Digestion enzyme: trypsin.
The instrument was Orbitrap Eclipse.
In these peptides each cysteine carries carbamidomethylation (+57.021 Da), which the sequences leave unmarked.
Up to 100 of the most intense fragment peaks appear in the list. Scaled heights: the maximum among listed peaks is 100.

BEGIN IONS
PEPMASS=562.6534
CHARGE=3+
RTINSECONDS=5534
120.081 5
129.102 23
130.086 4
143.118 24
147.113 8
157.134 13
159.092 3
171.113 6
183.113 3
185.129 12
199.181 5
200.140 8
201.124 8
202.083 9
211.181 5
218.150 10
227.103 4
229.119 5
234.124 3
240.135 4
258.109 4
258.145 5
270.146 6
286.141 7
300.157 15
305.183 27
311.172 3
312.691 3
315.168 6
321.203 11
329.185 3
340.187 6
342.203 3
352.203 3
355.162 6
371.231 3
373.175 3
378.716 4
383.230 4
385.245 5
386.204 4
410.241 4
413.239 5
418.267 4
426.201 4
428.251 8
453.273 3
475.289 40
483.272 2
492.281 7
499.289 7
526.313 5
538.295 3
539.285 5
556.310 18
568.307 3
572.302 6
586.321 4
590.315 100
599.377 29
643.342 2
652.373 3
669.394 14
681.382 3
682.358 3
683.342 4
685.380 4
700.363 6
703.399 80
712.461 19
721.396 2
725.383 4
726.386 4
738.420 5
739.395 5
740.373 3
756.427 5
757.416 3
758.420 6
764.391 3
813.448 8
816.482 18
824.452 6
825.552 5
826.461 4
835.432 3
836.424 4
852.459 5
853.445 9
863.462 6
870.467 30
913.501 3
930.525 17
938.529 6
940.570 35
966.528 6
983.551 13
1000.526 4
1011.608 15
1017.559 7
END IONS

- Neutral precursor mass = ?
  In daltons, 1684.938, from (m/z − 1.00728) × 3.

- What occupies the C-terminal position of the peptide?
  K = lysine.

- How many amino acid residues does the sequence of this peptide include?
  It has 16 residues.

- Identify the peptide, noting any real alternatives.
  GIKEQLSNLLDGLSAK
Match confidence: firm, 99%

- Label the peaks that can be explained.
  590.315,y6
703.399,y7
475.289,y5
870.467,b8
305.183,y3
143.118,a2
129.102,y1-H2O
816.482,y8
556.310,b5
930.525,y9
669.394,b6
983.551,b9
218.150,y2
853.445,b8-NH3
202.083,internal-SN
147.113,y1
200.140,y2-H2O
428.251,b4
201.124,y2-NH3
499.289,internal-IKEQ
286.141,internal-LDG
492.281,b9²⁺
1017.559,y10
758.420,y14²⁺
966.528,b9-NH3
315.168,internal-LSN
270.146,b5-NH3²⁺
572.302,y6-H2O
171.113,b2
258.145,internal-KE
539.285,b5-NH3
229.119,internal-LD
756.427,b7
852.459,b8-H2O
739.395,b7-NH3
738.420,b7-H2O
130.086,y1-NH3
726.386,b14-NH3²⁺
386.204,internal-KEQ
418.267,y4
378.716,b7²⁺
240.135,internal-KE-H2O
410.241,b4-H2O
258.109,internal-EQ
1000.526,y10-NH3
342.203,internal-LLD
373.175,internal-DGLS
538.295,b5-H2O
652.373,b6-NH3
371.231,internal-IKE
352.203,y7²⁺
913.501,y9-NH3
329.185,internal-QLS
311.172,internal-QLS-H2O
483.272,b9-H2O²⁺

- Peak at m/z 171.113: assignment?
  Ion: b2. m/z: 171.113. Corresponds to the first 2 residues (GI), charge 1+.

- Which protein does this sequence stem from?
  Nucleolar protein 5, putative (TGME49_205510, S8F8S4), residues 122 to 137.